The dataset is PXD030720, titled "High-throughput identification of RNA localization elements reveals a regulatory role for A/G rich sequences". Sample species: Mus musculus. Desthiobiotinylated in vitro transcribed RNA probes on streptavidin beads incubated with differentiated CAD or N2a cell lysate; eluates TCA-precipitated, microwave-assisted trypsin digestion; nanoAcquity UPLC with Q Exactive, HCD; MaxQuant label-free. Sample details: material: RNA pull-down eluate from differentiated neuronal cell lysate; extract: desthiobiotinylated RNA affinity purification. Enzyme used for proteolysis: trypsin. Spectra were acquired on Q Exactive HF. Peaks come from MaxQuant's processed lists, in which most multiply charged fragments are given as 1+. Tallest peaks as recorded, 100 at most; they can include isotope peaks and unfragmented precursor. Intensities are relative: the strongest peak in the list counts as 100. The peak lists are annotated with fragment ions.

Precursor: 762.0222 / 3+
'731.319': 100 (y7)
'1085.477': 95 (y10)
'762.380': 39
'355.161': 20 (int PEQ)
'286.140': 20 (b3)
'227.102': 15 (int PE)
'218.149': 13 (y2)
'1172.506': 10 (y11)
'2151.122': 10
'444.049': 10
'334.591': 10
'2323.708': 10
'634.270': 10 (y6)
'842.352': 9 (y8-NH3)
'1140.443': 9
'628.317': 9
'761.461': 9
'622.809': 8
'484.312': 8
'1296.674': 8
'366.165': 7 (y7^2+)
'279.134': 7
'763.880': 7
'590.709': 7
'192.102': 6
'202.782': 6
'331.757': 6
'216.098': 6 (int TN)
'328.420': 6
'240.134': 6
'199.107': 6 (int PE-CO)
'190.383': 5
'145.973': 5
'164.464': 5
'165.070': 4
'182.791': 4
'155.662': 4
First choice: EGVILTNENAASPEQPGDEDAK (high)
Modifications: none
Elemental formula: C94H150N26O40
Theoretical neutral mass: 2283.0503 Da
Explained intensity: 60%
Bond coverage: 6 of 21
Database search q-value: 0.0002
Protein match: RNA cytosine C(5)-methyltransferase NSUN2 (Nsun2, Q1HFZ0)
Residues: 712-733
Neutral mass: 2283.045 Da